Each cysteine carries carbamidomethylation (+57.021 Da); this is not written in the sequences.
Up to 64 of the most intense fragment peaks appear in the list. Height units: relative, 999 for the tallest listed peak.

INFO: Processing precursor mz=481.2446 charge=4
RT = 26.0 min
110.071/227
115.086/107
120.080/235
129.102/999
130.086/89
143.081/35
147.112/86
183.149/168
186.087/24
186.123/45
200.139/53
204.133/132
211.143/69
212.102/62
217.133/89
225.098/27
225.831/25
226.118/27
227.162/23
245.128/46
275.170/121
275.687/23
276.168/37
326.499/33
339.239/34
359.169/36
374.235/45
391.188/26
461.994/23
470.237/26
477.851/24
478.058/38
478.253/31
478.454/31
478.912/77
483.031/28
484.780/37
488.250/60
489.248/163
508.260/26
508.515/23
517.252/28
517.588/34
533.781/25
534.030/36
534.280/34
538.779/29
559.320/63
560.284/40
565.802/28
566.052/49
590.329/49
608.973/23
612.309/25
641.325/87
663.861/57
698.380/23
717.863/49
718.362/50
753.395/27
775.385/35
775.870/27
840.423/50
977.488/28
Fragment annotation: 147.112 y1 +K; 204.133 y2 +G; 275.170 y3 +A; 374.235 y4 +V; 559.320 y7 +GGA; 753.395 y9 +GH; 840.423 y10 +S; 977.488 y11 +H; 489.248 y11^2; 326.499 y11^3; 538.779 y12^2 +V; 612.309 y13^2 +F; 717.863 y15^2 +PN; 478.912 y15^3; 775.385 y16^2 +D; 517.252 y16^3; 608.973 y18^3 +FK; 245.128 b2 +PF; 488.250 b4 +KD; 129.102 y1-H2O; 130.086 y1-NH3; 186.123 y2-H2O; 470.237 b4-H2O; 217.133 a2; 641.325 prec^3; 186.087 int GGA; 212.102 int PN; 225.098 int HS; 276.168 int FK; 359.169 int PNF; 110.071 immonium H; 120.080 immonium F; 517.588 y16^3 M+1; 718.362 y15^2 M+1
Best match: PFKDPNFVHSGHGGAVAGK 0.99
Formula: C87H128N26O24
Theoretical neutral mass: 1920.9595 Da
Mass error: -5.3 ppm
Intensity explained: 72%
Cleavages seen: 14 of 18
Protein: INO80 complex subunit C (INO80C, Q6PI98)
Protein positions: 82-100
Observed mass: 1920.949 Da
Order not shown by the fragments: P5-N6, G11-H12, G13-A15

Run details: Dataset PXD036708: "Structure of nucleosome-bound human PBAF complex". Sample origin: Homo sapiens. Sample conditions: strain: Expi293F; material: purified recombinant PBAF complex bound to acetylated nucleosome; treatment: DSS cross-linking with ADP-BeF3. Digestion was done with trypsin. Spectra from Q Exactive, fragmentation method HCD.